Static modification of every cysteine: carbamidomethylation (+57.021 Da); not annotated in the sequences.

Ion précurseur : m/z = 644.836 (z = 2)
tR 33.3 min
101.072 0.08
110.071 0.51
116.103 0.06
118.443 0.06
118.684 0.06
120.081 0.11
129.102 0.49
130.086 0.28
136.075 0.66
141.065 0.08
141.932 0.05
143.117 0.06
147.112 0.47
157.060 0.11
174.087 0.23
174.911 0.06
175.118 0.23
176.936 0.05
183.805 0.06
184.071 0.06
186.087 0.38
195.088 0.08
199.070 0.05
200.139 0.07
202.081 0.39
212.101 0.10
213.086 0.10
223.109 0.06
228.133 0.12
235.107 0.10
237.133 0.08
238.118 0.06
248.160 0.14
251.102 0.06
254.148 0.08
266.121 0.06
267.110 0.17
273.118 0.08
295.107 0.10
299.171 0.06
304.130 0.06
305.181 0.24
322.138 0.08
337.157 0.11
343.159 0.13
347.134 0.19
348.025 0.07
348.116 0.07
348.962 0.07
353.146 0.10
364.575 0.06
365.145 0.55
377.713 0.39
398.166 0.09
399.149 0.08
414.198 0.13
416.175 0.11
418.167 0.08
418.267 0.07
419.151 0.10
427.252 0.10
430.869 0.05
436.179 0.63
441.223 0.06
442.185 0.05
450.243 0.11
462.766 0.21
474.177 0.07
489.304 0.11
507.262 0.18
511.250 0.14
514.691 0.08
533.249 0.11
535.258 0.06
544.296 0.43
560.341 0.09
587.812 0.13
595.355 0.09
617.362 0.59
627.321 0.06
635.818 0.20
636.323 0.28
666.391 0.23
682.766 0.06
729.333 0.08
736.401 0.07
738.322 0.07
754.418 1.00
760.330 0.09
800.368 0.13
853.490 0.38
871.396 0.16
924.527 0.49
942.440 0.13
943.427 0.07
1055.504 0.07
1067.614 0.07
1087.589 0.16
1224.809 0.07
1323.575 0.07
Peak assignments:
y1 +K 147.112
y2 +T 248.160
y3 +G 305.181
y4 +L 418.267
y5 +A 489.304
y6 +A 560.341
y7 +G 617.362
y8 +H 754.418
y8++ 377.713
y9 +V 853.490
y9++ 427.252
y10 +A 924.527
y10++ 462.766
y11 +Y 1087.589
y11++ 544.296
y12++ +S 587.812
b2 +NS 202.081
b3 +Y 365.145
b4 +A 436.179
b5 +V 535.258
b7 +HG 729.333
b8 +A 800.368
b9 +A 871.396
y1-H2O 129.102
y1-NH3 130.086
y8-H2O 736.401
b2-H2O 184.071
b3-H2O 347.134
b3-NH3 348.116
b4-H2O 418.167
b4-NH3 419.151
a2 174.087
precursor-NH3++ 636.323
int. HG 195.088
int. SY-CO 223.109
int. YA 235.107
int. VH 237.133
int. SY 251.102
int. SYA-H2O 304.130
int. SYA 322.138
imm H 110.071
imm Y 136.075
Peptide: NSYAVHGAALGTK
ID confidence: very strong, 99%
Mods: none | Formula: C56H89N17O18 | Theoretical neutral mass: 1287.6571 Da | Matched intensity: 66% | Cleavages seen: 12 of 12 | Source protein: transketolase (AXG93_3340s1130, A0A176VV86) | Location: 471-483

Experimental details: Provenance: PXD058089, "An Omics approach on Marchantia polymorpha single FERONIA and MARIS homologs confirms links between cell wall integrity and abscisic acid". Organism(s): Marchantia polymorpha. Conditions of this sample: run type: fraction series; material: thallus with rhizoids; pooled conditions: Tak-1, Tak-2, Mpfer-1, Mpmri-1; extract: strong cation exchange fractionation; fraction: SCX fraction 8. Cleaved with trypsin. The fragmentation method was HCD, and the measurements were made on Q Exactive Plus.